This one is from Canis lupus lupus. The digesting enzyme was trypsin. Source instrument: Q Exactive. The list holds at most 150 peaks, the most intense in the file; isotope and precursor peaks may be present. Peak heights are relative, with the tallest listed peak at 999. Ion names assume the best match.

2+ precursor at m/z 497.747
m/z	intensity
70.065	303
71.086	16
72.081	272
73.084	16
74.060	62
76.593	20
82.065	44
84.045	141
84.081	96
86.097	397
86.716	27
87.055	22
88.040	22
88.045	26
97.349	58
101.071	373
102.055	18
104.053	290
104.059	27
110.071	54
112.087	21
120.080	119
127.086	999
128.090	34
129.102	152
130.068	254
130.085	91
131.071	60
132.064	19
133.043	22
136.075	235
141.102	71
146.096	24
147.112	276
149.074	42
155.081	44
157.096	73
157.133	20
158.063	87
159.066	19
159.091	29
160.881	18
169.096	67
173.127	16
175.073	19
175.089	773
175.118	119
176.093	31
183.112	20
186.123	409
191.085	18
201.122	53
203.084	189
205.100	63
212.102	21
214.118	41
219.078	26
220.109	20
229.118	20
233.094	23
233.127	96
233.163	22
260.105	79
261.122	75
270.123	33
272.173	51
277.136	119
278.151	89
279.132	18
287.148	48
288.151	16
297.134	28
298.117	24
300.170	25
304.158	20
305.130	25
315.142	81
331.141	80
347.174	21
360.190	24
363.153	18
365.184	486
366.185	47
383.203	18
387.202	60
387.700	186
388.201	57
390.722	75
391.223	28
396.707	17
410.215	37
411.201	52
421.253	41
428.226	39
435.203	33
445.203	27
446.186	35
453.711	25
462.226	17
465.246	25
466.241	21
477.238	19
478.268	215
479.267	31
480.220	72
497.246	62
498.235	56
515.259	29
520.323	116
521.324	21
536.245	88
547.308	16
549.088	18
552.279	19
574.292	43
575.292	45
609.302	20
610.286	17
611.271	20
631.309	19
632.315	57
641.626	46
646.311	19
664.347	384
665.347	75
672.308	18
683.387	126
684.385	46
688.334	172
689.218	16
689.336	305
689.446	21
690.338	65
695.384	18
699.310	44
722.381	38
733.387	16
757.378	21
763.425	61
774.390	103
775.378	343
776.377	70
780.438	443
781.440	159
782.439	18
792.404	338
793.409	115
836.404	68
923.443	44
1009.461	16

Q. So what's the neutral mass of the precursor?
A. Computed: 993.479 Da. Method: (m/z − 1.00728) × 2.

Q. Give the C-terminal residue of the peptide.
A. Residue: lysine (K).

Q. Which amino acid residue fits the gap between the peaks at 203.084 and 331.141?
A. gap=128.057; residue=glutamine (Q); residue mass=128.059

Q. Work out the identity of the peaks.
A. 175.089 a2, 365.184 y3, 86.097 immonium L/I, 664.347 y5, 101.071 immonium Q, 775.378 y6-NH3, 792.404 y6, 104.053 immonium M, 147.112 y1, 478.268 y4, 203.084 b2, 387.700 y6-H2O²⁺, 129.102 y1-H2O, 84.045 immonium Q-NH3, 793.409 y6 iso1, 774.390 y6-H2O, 84.081 immonium K-NH3, 130.085 y1-NH3, 278.151 y2, 331.141 b3, 665.347 y5 iso1, 261.122 y2-NH3, 776.377 y6-NH3 iso1, 387.202 internal WIS, 388.201 y6-H2O²⁺ iso1, 366.185 y3 iso1, 923.443 y7, 428.226 internal QWI, 446.186 internal MQW, 176.093 a2 iso1, 479.267 y4 iso1, 515.259 internal QWIS, 159.091 immonium W, 453.711 y7-NH3²⁺, 347.174 y3-H2O, 462.226 y7²⁺, 396.707 y6²⁺

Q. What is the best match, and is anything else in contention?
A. AMQWISMK 99%
Probably co-isolated: DIVHSGLAYTMER, 3+, precursor 497.91. Ions: 175.118 y1, 229.118 b2, 304.158 y2, 435.203 y3, 465.246 b4, 536.245 y4, 552.279 b5, 699.310 y5, 722.381 b7